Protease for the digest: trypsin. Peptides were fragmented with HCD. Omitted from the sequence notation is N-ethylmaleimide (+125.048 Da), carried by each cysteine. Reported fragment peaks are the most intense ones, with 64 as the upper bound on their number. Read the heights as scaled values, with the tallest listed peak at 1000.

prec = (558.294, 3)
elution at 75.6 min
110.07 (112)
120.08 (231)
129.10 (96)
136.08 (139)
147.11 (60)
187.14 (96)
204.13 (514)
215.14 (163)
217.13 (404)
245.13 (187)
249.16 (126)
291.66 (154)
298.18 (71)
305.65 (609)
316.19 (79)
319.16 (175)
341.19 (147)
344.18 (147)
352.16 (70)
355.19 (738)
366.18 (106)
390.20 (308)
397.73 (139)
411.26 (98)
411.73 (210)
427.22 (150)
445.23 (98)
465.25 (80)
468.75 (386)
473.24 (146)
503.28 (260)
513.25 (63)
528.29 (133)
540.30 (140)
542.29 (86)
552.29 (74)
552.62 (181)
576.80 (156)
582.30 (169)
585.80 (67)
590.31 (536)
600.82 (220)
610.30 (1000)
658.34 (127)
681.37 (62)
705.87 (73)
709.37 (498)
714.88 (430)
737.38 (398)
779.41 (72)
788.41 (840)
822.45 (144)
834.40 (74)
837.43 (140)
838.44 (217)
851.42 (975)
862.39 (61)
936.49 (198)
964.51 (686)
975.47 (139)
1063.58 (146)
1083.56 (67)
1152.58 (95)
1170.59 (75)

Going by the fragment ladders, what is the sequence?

For the precursor at m/z 558.294 in charge state 3+, the neutral mass is 1671.860 Da.

The y series is read from the C-terminus and starts from water plus a proton (19.018):
y1 147.11: +128.09 = K
y2 204.13: +57.02 = G
y3 319.16: +115.03 = D
y4 390.20: +71.04 = A
y5 503.28: +113.08 = L/I
y6 590.31: +87.03 = S
y7 737.38: +147.07 = F
y8 851.42: +114.04 = N
y9 964.51: +113.09 = L/I
y10 1063.58: +99.07 = V
From the last y ion to the intact peptide (MH+): 609.29 = an unresolved gap

In the b series, reading runs from the N-terminus and begins at a proton (1.007):
b2 245.13: +244.12 = possibly F + P, or L/I + M (order not shown)
b4 473.24: +228.11 = possibly D + L/I, or E + V, or M + P (order not shown)
b5 610.30: +137.06 = H
b6 709.37: +99.07 = V
b7 822.45: +113.08 = L/I
b8 936.49: +114.04 = N
b9 1083.56: +147.07 = F
b10 1170.59: +87.03 = S

These steps get as far as {244.12}{228.11}HVLNFSLADGK, leaving the gaps open. Leu and Ile weigh the same, so both are written L.

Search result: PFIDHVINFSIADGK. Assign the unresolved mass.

244.12 Da is PF, whose residues add up to 244.121.
228.11 Da is ID, whose residues add up to 228.111.
The peptide's calculated mass is 1671.862 Da.

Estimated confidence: confident
Peak assignments: b5 at 610.30; y8 at 851.42; y14(2+) at 788.41; b6(2+) at 355.19; y9 at 964.51; b5(2+) at 305.65; y6 at 590.31; y2 at 204.13; b6 at 709.37; y13(2+) at 714.88; a2 at 217.13; y7 at 737.38; b8(2+) at 468.75; y4 at 390.20; y5 at 503.28; F immonium at 120.08; y11(2+) at 600.82; b7(2+) at 411.73; b8 at 936.49; b2 at 245.13; p-NH3(3+) at 552.62; y3 at 319.16; a5 at 582.30; b10-H2O(2+) at 576.80; y10 at 1063.58; b4 at 473.24; b7 at 822.45; y12(2+) at 658.34; H immonium at 110.07; internal IDH at 366.18; y1-H2O at 129.10; b10-H2O at 1152.58; b9(2+) at 542.29; internal IDHV at 465.25; b10 at 1170.59; p-H2O(3+) at 552.29; y8-NH3 at 834.40; y13-H2O(2+) at 705.87; y14-H2O(2+) at 779.41; internal DHV at 352.16; b9 at 1083.56; b10(2+) at 585.80; internal FIDH at 513.25; a6 at 681.37; y1 at 147.11